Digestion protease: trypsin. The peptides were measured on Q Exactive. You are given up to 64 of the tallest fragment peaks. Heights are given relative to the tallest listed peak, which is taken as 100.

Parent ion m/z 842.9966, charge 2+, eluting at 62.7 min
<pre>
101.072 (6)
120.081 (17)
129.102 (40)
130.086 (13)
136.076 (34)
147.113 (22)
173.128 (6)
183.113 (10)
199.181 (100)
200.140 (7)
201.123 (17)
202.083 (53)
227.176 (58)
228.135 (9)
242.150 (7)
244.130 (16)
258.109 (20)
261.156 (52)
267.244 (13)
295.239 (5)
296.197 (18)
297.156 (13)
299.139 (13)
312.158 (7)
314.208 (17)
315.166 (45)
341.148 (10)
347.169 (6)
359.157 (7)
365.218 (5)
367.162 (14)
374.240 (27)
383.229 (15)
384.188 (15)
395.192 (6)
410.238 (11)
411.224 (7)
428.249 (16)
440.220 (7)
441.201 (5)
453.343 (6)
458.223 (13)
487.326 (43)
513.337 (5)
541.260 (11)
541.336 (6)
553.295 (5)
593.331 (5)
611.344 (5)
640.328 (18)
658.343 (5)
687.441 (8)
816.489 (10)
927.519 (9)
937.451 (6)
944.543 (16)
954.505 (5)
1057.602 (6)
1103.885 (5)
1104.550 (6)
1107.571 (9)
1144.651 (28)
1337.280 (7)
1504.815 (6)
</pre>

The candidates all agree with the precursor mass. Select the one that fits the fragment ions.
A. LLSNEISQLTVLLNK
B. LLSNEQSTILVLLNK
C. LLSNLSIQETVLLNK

Option C, LLSNLSIQETVLLNK. Matched b and y ions stand at 8 for A, 7 for B and 12 for C.

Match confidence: very strong, 99%
Peak identities: 199.181 a2; 227.176 b2; 202.083 internal SN; 261.156 y2; 315.166 internal LSN; 487.326 y4; 129.102 y1-H2O; 1144.651 y10; 374.240 y3; 147.113 y1; 258.109 internal QE; 296.197 b3-H2O; 201.123 internal LS; 314.208 b3; 944.543 y8; 428.249 b4; 244.130 y2-NH3; 297.156 internal LSN-H2O; 130.086 y1-NH3; 458.223 internal SIQE; 410.238 b4-H2O; 341.148 internal QET-H2O; 816.489 y7; 183.113 internal LS-H2O; 228.135 internal NL; 927.519 y8-NH3; 687.441 y6; 200.140 internal NL-CO; 359.157 internal QET; 411.224 b4-NH3; 242.150 internal IQ; 541.336 b5; 101.072 immonium Q; 173.128 internal LS-CO; 513.337 a5; 611.344 b6-NH3